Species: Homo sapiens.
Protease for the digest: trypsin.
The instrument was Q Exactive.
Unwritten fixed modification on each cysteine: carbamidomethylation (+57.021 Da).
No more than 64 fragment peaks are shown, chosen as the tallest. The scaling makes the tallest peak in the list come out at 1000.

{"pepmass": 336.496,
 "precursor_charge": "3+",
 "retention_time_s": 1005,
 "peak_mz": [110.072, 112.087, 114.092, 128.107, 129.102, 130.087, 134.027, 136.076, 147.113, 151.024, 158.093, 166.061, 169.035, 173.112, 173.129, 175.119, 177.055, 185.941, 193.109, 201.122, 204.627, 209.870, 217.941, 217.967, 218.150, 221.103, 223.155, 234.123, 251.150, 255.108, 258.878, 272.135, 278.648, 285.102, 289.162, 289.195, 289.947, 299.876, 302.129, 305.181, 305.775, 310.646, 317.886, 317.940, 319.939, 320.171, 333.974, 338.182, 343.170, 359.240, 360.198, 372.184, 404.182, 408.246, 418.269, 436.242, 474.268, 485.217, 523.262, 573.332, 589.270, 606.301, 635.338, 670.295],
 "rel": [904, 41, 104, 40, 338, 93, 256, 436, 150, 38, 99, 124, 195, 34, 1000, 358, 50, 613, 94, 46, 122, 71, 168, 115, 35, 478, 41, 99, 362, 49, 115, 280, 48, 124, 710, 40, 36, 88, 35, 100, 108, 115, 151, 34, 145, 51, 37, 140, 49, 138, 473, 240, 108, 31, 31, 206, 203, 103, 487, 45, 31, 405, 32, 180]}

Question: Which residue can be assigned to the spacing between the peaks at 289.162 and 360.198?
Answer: A gap of 71.036 fits alanine (A), residue mass 71.037.

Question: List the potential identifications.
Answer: SLHM(+15.99)YANR (99%)

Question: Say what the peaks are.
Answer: 110.072 immonium H; 112.087 immonium R-NH3; 136.076 immonium Y; 158.093 y1-NH3; 173.129 a2; 175.119 y1; 201.122 b2; 223.155 int(LH-CO); 251.150 int(LH); 272.135 y2-NH3; 285.102 int(HM(+15.99)); 289.162 y2; 320.171 b3-H2O; 338.182 b3; 343.170 y3-NH3; 360.198 y3; 372.184 y6-CH4SO++; 404.182 y6++; 485.217 b4; 523.262 y4; 606.301 y5-CH4SO; 670.295 y5
Likely also present: ARAHVDALR (3+, m/z 336.86): 359.240 y3; 436.242 b4; 474.268 y4; 573.332 y5